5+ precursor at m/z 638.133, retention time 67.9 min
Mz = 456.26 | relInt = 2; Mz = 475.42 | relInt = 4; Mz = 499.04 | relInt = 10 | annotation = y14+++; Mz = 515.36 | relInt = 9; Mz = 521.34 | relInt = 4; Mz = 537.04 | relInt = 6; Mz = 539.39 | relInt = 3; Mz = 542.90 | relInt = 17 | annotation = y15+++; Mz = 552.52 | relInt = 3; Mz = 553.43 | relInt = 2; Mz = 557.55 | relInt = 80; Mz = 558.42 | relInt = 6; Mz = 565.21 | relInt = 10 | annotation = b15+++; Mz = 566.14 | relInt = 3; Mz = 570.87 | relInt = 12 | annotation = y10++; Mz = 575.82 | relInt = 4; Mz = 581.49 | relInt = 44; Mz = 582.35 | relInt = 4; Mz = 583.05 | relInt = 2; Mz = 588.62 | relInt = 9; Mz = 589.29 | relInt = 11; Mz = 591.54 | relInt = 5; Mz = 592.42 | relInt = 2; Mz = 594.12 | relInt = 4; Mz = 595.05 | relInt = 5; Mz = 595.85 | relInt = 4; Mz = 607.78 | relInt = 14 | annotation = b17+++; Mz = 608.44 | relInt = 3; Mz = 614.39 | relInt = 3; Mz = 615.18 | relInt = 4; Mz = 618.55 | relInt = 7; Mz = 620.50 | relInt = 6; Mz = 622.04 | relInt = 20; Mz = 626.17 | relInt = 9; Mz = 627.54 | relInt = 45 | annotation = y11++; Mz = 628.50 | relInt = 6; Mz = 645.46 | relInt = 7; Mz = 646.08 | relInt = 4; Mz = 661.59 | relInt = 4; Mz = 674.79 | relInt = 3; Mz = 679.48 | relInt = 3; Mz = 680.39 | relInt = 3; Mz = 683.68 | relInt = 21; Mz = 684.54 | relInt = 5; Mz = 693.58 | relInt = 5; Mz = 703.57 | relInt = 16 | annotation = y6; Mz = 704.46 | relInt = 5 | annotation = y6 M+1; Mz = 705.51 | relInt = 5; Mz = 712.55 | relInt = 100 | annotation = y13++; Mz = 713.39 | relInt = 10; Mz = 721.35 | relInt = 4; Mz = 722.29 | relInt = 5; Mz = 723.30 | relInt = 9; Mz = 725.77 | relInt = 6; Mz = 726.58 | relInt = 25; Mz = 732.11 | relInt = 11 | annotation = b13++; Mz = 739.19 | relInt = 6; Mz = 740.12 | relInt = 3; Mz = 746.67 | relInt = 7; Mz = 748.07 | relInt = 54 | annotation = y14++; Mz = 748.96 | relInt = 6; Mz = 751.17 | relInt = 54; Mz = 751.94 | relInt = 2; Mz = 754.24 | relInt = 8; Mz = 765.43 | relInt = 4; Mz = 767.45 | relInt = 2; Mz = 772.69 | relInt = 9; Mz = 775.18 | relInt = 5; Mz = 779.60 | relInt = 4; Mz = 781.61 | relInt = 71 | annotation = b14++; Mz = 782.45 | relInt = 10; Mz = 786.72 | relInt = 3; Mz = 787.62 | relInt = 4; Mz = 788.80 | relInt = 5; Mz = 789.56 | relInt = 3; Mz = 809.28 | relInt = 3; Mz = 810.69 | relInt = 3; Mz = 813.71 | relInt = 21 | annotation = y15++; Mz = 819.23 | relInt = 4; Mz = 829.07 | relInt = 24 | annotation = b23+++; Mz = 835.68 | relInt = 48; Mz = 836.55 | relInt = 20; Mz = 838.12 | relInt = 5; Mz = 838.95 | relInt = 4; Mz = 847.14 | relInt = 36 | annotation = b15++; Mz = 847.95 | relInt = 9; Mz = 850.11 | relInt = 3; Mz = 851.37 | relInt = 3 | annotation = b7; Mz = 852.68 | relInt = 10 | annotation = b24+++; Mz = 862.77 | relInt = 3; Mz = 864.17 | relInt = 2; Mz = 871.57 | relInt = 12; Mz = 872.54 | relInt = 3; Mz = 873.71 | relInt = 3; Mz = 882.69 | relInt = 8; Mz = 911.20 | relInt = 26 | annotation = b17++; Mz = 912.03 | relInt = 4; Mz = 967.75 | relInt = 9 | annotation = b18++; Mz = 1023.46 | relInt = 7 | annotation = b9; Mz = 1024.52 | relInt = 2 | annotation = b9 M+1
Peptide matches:
* GEVWHIEATKPITVMAGLINHGEASEQIR (confident)
Theoretical neutral mass: 3185.6292 Da
Intensity explained: 43%
Cleavages seen: 11 of 28
Precursor neutral mass: 3185.629 Da

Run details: Sample details: run type: fraction series; organism: Methanosaeta and Candidatus Velamenicoccus archaeovorus (enrichment culture); material: cells; medium: methanogenic medium with limonene as carbon source; extract: 10 000 S pellet (10kS cells); fraction: gel slice 02. Peptides were generated by digestion with trypsin. Mass spectrometer: LTQ Orbitrap Velos. Fragmentation method: CID. Expect fragment mass errors of up to 0.5 m/z.